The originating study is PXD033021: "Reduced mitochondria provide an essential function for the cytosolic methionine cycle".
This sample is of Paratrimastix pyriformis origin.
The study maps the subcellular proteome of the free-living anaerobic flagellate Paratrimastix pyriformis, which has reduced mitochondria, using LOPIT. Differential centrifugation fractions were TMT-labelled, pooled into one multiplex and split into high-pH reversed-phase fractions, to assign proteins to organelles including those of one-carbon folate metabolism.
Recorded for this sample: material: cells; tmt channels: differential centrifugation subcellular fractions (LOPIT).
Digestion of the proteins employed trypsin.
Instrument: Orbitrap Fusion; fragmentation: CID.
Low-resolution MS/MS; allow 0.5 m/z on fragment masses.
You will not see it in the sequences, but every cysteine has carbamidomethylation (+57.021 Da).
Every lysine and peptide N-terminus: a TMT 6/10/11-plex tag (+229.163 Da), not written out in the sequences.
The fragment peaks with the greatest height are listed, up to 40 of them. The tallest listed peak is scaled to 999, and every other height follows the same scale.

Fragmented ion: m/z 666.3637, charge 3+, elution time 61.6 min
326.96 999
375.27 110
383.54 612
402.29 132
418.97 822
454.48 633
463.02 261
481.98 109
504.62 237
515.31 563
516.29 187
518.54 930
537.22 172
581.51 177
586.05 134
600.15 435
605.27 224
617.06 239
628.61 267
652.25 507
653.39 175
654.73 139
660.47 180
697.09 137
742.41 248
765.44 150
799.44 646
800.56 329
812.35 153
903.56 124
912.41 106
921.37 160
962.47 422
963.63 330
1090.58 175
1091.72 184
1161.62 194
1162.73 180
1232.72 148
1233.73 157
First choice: TALHIAAQYGHTETVR 99%
Monoisotopic mass: 1996.0693 Da; Precursor error: -0.0 ppm; Share of listed intensity explained: 81%; Cleavages seen: 12 of 15; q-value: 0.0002; Precursor neutral mass: 1996.069 Da; Stretches of unproven order: T1-A2, T12-E13, T14-V15
Peak identities: 326.96 b(4)^2 | 375.27 y(3) | 383.54 b(5)^2 | 402.29 b(2) | 418.97 b(6)^2 | 454.48 b(7)^2 | 481.98 y(8)^2 | 515.31 b(3) | 516.29 b(3) M+1 | 518.54 b(8)^2 | 581.51 y(10)^2 | 600.15 b(9)^2 | 605.27 y(5) | 617.06 y(11)^2 | 628.61 b(10)^2 | 660.47 precursor-H2O^3 | 697.09 b(11)^2 | 742.41 y(6) | 765.44 b(5) | 799.44 y(7) | 800.56 y(7) M+1 | 812.35 b(13)^2 | 912.41 b(15)^2 | 962.47 y(8) | 963.63 y(8) M+1 | 1090.58 y(9) | 1161.62 y(10) | 1162.73 y(10) M+1 | 1232.72 y(11)